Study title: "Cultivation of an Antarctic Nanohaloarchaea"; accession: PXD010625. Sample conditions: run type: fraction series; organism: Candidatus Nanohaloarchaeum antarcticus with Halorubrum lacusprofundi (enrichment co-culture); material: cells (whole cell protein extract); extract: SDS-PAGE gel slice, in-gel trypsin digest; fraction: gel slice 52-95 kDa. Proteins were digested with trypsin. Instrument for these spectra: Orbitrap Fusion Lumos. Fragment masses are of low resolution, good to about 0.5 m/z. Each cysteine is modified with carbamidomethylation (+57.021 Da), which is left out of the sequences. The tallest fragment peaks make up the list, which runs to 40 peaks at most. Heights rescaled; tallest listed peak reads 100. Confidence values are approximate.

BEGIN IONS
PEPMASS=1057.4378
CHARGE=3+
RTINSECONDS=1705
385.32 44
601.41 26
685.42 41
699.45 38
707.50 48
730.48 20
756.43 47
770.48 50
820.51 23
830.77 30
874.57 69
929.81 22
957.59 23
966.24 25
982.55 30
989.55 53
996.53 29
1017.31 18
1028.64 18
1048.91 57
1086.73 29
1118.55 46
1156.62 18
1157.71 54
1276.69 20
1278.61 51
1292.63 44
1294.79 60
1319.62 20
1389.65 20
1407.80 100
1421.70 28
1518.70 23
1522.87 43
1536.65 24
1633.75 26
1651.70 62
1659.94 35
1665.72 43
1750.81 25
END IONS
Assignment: RCPGVD[Methyl]APECYTVDEECEDGSESEPIR (low, 45%) or RCPGVDAPE[Methyl]CYTVDEECEDGSESEPIR (very low, 20%) or R[Methyl]CPGVDAPECYTVDEECEDGSESEPIR (very low, 15%)
Localization is not certain.
Neutral mass: 3169.292 Da
Ions assigned (top candidate): 385.32 = y3, 601.41 = y5, 730.48 = y6, 874.57 = y8, 989.55 = y9, 1118.55 = y10, 1278.61 = y11, 1407.80 = y12, 1536.65 = y13, 1651.70 = y14, 1750.81 = y15, 699.45 = b6, 770.48 = b7, 996.53 = b9, 1156.62 = b10, 1319.62 = b11, 1389.65 = y12-H2O, 1518.70 = y13-H2O, 1633.75 = y14-H2O, 1276.69 = b22-H2O^2